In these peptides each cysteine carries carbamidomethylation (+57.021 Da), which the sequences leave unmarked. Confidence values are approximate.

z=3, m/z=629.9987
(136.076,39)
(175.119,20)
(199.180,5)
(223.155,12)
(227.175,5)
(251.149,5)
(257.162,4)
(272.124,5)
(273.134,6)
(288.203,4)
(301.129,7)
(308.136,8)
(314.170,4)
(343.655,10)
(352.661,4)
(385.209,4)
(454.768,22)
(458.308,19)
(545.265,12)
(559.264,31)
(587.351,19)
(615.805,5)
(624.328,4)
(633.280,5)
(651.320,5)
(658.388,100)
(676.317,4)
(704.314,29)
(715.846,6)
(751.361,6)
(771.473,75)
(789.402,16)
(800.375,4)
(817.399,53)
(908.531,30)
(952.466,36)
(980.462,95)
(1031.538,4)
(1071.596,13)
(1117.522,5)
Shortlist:
1. RSCQTALYHIAEALVR (confidence 99%)
Modified residues: only the fixed ones
Formula: C81H134N26O24S
Calculated mass: 1886.9785 Da
Intensity explained: 96%
Bond coverage: 10 of 15
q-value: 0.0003
Order not fixed by the main ion series: R1-T5, L14-V15
Interpreted peaks: 175.12 (y1); 458.31 (y4); 587.35 (y5); 658.39 (y6); 771.47 (y7); 908.53 (y8); 454.77 (y8++); 1071.60 (y9); 633.28 (b5); 704.31 (b6); 352.66 (b6++); 817.40 (b7); 980.46 (b8); 1117.52 (b9); 559.26 (b9++); 615.81 (b10++); 651.32 (b11++); 715.85 (b12++); 751.36 (b13++); 257.16 (y2-NH3); 308.14 (b5-H2O++); 343.66 (b6-H2O++); 800.38 (b7-NH3); 676.32 (a6); 789.40 (a7); 952.47 (a8); 624.33 (precursor-NH3+++); 223.16 (internal-HI-CO); 251.15 (internal-HI); 272.12 (internal-AEA); 273.13 (internal-YH-CO); 301.13 (internal-YH); 314.17 (internal-IAE); 385.21 (internal-IAEA); 136.08 (Imm-Y)

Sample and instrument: The sample was digested using trypsin. For these measurements the instrument was Q Exactive and fragmentation was done by HCD.